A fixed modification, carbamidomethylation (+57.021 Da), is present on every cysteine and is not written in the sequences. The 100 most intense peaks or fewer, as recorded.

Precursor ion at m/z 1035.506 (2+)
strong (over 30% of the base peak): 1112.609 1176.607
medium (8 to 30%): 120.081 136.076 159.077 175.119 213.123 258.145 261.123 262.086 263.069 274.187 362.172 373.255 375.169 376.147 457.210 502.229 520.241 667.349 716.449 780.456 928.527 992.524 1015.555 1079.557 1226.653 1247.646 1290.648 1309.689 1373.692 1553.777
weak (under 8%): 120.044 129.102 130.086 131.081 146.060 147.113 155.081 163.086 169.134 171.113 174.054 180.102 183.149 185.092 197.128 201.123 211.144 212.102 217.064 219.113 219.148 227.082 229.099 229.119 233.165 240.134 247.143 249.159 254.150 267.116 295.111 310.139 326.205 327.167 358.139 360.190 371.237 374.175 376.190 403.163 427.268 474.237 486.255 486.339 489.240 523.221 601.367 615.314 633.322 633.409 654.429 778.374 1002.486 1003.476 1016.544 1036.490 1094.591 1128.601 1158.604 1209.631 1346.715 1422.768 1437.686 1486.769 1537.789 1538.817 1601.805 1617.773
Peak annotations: 120.081 -> immonium F, 131.081 -> a2, 159.077 -> b2, 175.119 -> y1, 240.134 -> b3-H2O, 258.145 -> b3, 274.187 -> y2, 362.172 -> int. VFD, 373.255 -> y3, 375.169 -> int. LM(+15.99)N, 486.339 -> y4, 502.229 -> b5-H2O, 520.241 -> b5, 523.221 -> int. FDLM(+15.99), 615.314 -> b6-H2O, 633.322 -> b6, 633.409 -> y5, 716.449 -> y6-CH4SO, 928.527 -> y8-CH4SO, 992.524 -> y8, 1015.555 -> y9-CH4SO, 1079.557 -> y9, 1112.609 -> y10-CH4SO, 1158.604 -> y10-H2O, 1176.607 -> y10, 1226.653 -> y11-CH4SO, 1290.648 -> y11, 1373.692 -> y12-CH4SO, 1437.686 -> y12, 1486.769 -> y13-CH4SO, 1601.805 -> y14-CH4SO
Putative IDs:
  SAVFDLM(+15.99)NPSPDM(+15.99)FLVVR - 0.99
Chemical formula: C92H144N22O28S2
Bond coverage: 13 of 17
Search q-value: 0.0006
Measured neutral mass: 2068.997 Da

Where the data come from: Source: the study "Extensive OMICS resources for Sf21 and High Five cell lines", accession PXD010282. Organisms in this study: Spodoptera frugiperda and Trichoplusia ni. Digest: trypsin. The software merged each recognised isotope cluster into one peak at charge 1.